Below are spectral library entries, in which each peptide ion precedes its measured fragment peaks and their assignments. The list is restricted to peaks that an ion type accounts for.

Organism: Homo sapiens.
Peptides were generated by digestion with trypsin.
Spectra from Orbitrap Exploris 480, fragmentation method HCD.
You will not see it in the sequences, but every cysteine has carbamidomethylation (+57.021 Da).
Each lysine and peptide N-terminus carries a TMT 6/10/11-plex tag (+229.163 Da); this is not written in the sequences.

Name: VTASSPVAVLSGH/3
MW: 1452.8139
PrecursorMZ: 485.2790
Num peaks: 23
110.071 92 imm. H
156.077 100 y1
169.133 69 int PV-CO
197.129 30 int PV
213.099 59 y2
230.170 88 intact tag
268.165 11 int PVA
300.130 67 y3
329.236 20 b1
395.204 11 y4-H2O
412.279 13 b2-H2O
413.217 37 y4
430.287 28 b2
473.326 12 a3
501.324 40 b3
512.280 14 y5
570.347 30 b4-H2O
583.326 44 y6
588.355 44 b4
647.389 21 a5
657.376 69 b5-H2O
675.389 91 b5
682.390 13 y7
Est. probability: 0.99

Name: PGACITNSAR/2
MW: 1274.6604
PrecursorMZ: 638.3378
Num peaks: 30
133.042 8 imm. C(cam)
158.092 18 y1-NH3
175.119 52 y1
229.129 5 y2-NH3
230.170 100 intact tag
246.156 8 y2
316.162 6 y3-NH3
333.186 6 y3
356.247 5 a2
384.244 10 b2
427.288 12 a3
430.204 8 y4-NH3
447.229 6 y4
455.283 21 b3
548.276 8 y5
587.314 8 a4
615.312 52 b4
629.332 12 p-H2O++
629.825 8 p-NH3++
661.352 10 y6
700.395 10 a5
728.395 31 b5
811.426 11 b6-H2O
821.390 12 y7
829.438 23 b6
874.407 4 y8-H2O
892.428 7 y8
943.481 19 b7
949.454 20 y9
1030.515 20 b8
Est. probability: 0.99